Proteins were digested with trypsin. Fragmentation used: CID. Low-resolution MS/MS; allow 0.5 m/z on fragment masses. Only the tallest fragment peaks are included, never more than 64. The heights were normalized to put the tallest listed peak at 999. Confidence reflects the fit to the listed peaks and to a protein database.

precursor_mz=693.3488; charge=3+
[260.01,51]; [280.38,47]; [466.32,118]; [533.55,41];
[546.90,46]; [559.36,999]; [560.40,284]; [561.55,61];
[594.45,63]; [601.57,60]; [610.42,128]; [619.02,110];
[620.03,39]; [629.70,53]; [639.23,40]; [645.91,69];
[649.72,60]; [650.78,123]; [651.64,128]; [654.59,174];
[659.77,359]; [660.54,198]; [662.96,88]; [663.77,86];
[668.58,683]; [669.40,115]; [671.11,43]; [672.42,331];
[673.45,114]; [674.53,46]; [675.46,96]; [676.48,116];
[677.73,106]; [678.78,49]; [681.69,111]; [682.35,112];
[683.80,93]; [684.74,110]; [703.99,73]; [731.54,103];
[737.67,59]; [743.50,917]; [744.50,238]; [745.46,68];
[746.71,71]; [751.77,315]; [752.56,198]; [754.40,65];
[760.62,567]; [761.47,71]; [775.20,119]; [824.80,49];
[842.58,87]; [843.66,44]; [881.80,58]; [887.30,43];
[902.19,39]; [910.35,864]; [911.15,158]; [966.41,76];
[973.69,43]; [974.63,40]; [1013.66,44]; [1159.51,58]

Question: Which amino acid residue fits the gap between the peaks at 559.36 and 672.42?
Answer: The peaks are 113.06 apart, matching leucine or isoleucine (L/I) with residue mass 113.08.

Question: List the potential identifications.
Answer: MQGNVSHPDVGNVALPGVMR (secure, 99%)

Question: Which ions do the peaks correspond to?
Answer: [(260.01, "b2"), (280.38, "y5++"), (533.55, "b10++"), (559.36, "y5"), (560.40, "y5 13C"), (619.02, "b12++"), (662.96, "y13++"), (668.58, "b13++"), (672.42, "y6"), (673.45, "y6 13C"), (703.99, "b14++"), (731.54, "y14++"), (743.50, "y7"), (744.50, "y7 13C"), (751.77, "b15-H2O++ or b15-NH3++"), (754.40, "b7"), (760.62, "b15++"), (775.20, "y15++"), (842.58, "y8"), (843.66, "y8 13C"), (881.80, "y17++"), (910.35, "y18++"), (966.41, "b9"), (1013.66, "y10")]

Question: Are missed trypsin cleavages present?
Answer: No.

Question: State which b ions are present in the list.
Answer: b2, b7, b9, b10, b12, b13, b14 and b15.

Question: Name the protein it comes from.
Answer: Talin-1 (A0A8W8NQ89), residues 414 to 433; the same sequence is also encoded elsewhere (other genes: 2).

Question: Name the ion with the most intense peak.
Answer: The annotation at m/z 559.36 is y5, which stands for the last 5 residues (PGVMR), charge 1+.